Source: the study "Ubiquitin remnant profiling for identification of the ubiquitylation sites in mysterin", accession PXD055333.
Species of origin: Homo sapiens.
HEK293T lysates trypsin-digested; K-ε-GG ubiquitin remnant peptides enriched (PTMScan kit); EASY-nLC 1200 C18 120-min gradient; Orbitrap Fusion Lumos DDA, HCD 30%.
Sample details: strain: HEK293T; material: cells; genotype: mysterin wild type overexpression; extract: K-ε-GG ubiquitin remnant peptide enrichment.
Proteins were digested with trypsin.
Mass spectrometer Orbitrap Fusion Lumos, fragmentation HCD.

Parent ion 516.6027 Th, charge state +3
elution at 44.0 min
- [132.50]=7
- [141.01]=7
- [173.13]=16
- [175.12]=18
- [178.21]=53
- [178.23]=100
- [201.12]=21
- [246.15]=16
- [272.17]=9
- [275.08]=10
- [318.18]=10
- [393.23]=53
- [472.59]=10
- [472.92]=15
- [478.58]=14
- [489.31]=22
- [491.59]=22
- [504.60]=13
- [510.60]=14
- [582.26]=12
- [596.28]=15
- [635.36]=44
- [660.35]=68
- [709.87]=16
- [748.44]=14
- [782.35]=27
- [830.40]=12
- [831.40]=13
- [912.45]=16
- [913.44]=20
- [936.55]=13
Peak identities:
175.12: y1
246.15: y2
393.23: y3
635.36: y4
318.18: y4++
748.44: y5
660.35: y10++
709.87: y11++
913.44: b8
596.28: b5-H2O
782.35: b7-H2O
201.12: a2
510.60: parent-H2O+++
Call: EVDRNEGLK(+114.04)FAR, probability 0.99
Molecular formula: C65H106N22O22
Precursor mass error: +0.7 ppm
Share of listed intensity explained: 48%
Bond coverage: 7 of 11
Observed mass: 1546.786 Da